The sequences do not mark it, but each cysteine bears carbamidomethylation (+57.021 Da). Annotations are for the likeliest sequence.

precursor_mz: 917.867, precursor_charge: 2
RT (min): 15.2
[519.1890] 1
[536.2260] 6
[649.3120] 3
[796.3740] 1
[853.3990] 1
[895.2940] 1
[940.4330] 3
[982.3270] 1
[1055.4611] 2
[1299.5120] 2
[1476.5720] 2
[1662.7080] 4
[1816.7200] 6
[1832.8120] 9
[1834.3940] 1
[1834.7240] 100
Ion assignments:
m/z 1834.7240: precursor
m/z 536.2260: y5
m/z 649.3120: y6
m/z 940.4330: y9
m/z 1476.5720: y13
m/z 1299.5120: b12
m/z 1055.4611: y10
m/z 895.2940: b8
m/z 853.3990: y8
m/z 982.3270: b9
m/z 796.3740: y7
m/z 519.1890: b5
Ranked matches: {"ATGECTCDSGFIGSGCR": "confident"}
PTMs: only the fixed ones
Chemical formula: C70H111N23O29S3
Intensity explained: 86%
Bond coverage: 8 of 16
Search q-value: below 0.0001
Precursor neutral mass: 1833.719 Da
Stretches of unproven order: A1-E4, T6-C7, G13-R17

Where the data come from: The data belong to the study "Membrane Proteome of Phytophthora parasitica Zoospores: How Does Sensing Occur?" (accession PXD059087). Organism of origin: Phytophthora nicotianae. The sample: material: zoospore flagella membrane fraction; time: zoospore stage; medium: V8 liquid medium, then 2% water agar for 7 days, zoospores released in water; extract: membrane-enriched (Mem-PER), SDS-PAGE gel band in-gel tryptic digest. For digestion, trypsin was used. These spectra were measured on timsTOF Pro.